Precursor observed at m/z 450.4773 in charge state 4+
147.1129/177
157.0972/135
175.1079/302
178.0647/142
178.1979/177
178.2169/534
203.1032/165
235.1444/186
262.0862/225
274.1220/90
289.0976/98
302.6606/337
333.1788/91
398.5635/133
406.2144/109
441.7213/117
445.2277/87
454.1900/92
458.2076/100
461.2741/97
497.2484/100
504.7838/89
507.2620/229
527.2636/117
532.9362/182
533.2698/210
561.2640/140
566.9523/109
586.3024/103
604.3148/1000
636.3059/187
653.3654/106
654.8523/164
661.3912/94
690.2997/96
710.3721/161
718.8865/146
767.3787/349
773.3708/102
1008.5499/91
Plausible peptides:
1) TTC(cam)QDGKLKYPTC(cam)VK, 99%
Formula: C76H127N21O25S2 | Bonds covered: 10 of 14 | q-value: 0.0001 | Precursor neutral mass: 1797.880 Da
Peak assignments: 147.1129 -> y1; 175.1079 -> a2; 203.1032 -> b2; 262.0862 -> internal TC(cam); 289.0976 -> internal C(cam)Q; 302.6606 -> y5++; 398.5635 -> y10+++; 406.2144 -> y3; 458.2076 -> internal PTC(cam)V; 504.7838 -> y8++; 507.2620 -> y4; 532.9362 -> y13+++; 533.2698 -> y13+++ iso1; 586.3024 -> y5-H2O; 604.3148 -> y5; 654.8523 -> y11++; 710.3721 -> y12-NH3++; 718.8865 -> y12++; 767.3787 -> y6; 1008.5499 -> y8
Another precursor seems to contribute: RPC(cam)FESLKADK, 3+, precursor 450.90. Ions: 333.1788 -> y3; 461.2741 -> y4; 561.2640 -> b4; 661.3912 -> y6

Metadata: Species sampled: Macaca mulatta. The sample: material: depleted plasma; health: cortical injury of primary motor cortex; time: 14 days after injury (before second infusion). Proteolytic enzyme: trypsin. The measurements used Orbitrap Fusion Lumos as the mass spectrometer and HCD for fragmentation.